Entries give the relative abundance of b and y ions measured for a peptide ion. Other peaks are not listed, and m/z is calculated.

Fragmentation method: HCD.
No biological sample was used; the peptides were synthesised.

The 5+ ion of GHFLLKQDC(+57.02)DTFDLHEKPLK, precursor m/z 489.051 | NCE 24
147.113 76 = y1 / 195.088 163 = b2
251.154 60 = y6+++ / 260.197 19 = y2
284.666 23 = b5++ / 288.848 28 = y7+++
342.156 116 = b3 / 357.250 70 = y3
376.227 146 = y6++ / 409.896 49 = y10+++
432.769 166 = y7++ / 439.208 54 = b11+++
455.240 214 = b4 / 470.256 278 = b8++
485.345 28 = y4 / 490.282 618 = y8++
550.271 123 = b9++ / 563.816 999 = y9++
568.324 146 = b5 / 607.785 357 = b10++
614.340 402 = y10++ / 625.309 72 = y15+++
658.309 86 = b11++ / 671.854 129 = y11++
696.419 28 = b6 / 751.446 72 = y6

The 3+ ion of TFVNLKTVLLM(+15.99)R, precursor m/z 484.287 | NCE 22
175.119 3 = y1 / 218.123 6 = y3++
249.123 190 = b2 / 274.665 24 = y4++
322.154 14 = y2 / 324.199 8 = y5++
348.192 16 = b3 / 352.211 7 = b6++
374.723 7 = y6++ / 402.734 7 = b7++
435.238 64 = y3 / 438.770 26 = y7++
452.269 10 = b8++ / 462.235 6 = b4
495.312 25 = y8++ / 508.811 5 = b9++
548.323 87 = y4 / 552.334 165 = y9++
575.319 15 = b5 / 601.868 999 = y10++
638.870 2 = b11++ / 647.391 19 = y5
675.402 130 = y11++ / 703.414 7 = b6
748.439 37 = y6 / 804.461 19 = b7
876.534 6 = y7 / 903.530 12 = b8
989.618 2 = y8 / 1016.614 5 = b9

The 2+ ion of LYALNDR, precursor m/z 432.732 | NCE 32
175.119 193 = y1 / 259.140 2 = y4++
277.155 122 = b2 / 290.146 18 = y2
348.192 27 = b3 / 376.190 3 = y6++
404.189 88 = y3 / 517.273 195 = y4
588.310 999 = y5 / 751.373 358 = y6

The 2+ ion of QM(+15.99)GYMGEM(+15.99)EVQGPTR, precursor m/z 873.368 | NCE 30
175.119 75 = y1 / 276.101 193 = b2
373.219 59 = y3 / 430.241 590 = y4
496.186 83 = b4 / 558.299 461 = y5
625.779 70 = y11++ / 657.368 248 = y6
786.410 90 = y7 / 933.446 97 = y8
1062.488 74 = y9 / 1119.510 999 = y10
1250.550 396 = y11 / 1470.635 272 = y13

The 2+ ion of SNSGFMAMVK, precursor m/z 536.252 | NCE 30
147.113 867 = y1 / 202.082 629 = b2
246.181 214 = y2 / 289.114 94 = b3
363.688 52 = y6++ / 377.222 165 = y3
448.259 235 = y4 / 579.299 495 = y5
726.368 358 = y6 / 783.389 539 = y7
870.421 999 = y8 / 984.464 29 = y9

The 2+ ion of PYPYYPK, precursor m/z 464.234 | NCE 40
147.113 999 = y1 / 244.166 785 = y2
261.123 763 = b2 / 334.176 60 = y5++
358.176 38 = b3 / 407.229 206 = y3
667.345 164 = y5 / 830.408 66 = y6

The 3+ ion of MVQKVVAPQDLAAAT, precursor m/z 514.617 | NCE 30
120.066 999 = y1 / 191.103 204 = y2
231.116 187 = b2 / 359.175 118 = b3
487.270 113 = b4 / 491.281 85 = b9++
548.795 545 = b10++ / 586.338 201 = b5
592.338 78 = y12++ / 605.337 150 = b11++
640.855 120 = b12++ / 685.407 331 = b6
705.901 82 = y14++ / 756.444 388 = b7
1096.582 181 = b10

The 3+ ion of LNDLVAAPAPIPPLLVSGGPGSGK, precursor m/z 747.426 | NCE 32
147.113 52 = y1 / 204.134 37 = y2
228.134 15 = b2 / 291.166 12 = y3
343.161 125 = b3 / 445.241 47 = y5
456.245 32 = b4 / 502.262 47 = y6
534.806 55 = y12++ / 555.314 37 = b5
559.283 95 = y7 / 583.332 999 = y13++
626.351 28 = b6 / 646.315 186 = y8
688.401 15 = y15++ / 697.388 93 = b7
745.384 134 = y9 / 858.468 88 = y10
865.478 93 = b9 / 962.531 23 = b10
971.552 47 = y11 / 1068.605 150 = y12
1075.615 37 = b11 / 1165.658 313 = y13
1375.794 19 = y15 / 1446.832 11 = y16

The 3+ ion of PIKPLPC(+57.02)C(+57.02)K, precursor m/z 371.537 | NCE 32
147.113 95 = y1 / 170.123 10 = b3++
211.144 294 = b2 / 218.650 36 = b4++
275.192 27 = b5++ / 282.617 415 = y4++
307.143 856 = y2 / 323.718 11 = b6++
339.239 204 = b3 / 387.685 30 = y6++
403.733 4 = b7++ / 436.292 64 = b4
451.733 40 = y7++ / 467.174 561 = y3
549.376 28 = b5 / 564.227 999 = y4
677.311 37 = y5 / 774.364 138 = y6
806.459 2 = b7 / 902.459 3 = y7